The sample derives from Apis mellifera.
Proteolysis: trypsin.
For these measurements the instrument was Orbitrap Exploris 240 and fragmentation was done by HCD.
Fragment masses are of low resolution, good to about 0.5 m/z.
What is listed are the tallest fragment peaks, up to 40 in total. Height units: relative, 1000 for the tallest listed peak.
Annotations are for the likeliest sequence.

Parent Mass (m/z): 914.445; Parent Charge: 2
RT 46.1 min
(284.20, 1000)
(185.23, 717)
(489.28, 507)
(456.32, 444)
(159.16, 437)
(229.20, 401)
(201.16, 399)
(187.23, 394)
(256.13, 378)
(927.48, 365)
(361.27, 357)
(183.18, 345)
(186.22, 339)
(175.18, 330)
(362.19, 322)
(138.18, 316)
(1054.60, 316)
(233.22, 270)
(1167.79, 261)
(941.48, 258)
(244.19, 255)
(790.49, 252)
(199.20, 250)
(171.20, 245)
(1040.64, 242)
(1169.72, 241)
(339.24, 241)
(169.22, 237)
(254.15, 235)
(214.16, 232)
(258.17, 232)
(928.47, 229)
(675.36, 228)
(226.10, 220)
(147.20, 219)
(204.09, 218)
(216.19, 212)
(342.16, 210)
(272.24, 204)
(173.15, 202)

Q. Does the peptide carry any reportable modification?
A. Yes. The peptide carries the following: acetylation on the N-terminus.

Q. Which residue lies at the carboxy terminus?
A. Arginine (R)

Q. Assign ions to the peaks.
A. 175.18: y(1) +R, 489.28: y(4) +TVN, 675.36: y(6) +AD, 790.49: y(7) +D, 927.48: y(8) +H, 1040.64: y(9) +L, 1169.72: y(10) +E, 185.23: b(2) +[Acetyl]-AA, 284.20: b(3) +V, 272.24: y(2)-NH3, 256.13: a(3), 928.47: y(8) M+1

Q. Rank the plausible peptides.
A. [Acetyl]-AAVFDIELHDADTVNR [almost certain, 99%]

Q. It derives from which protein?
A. Ribosomal protein S6 kinase (412419, A0A7M7IEC5), residues 2 to 17.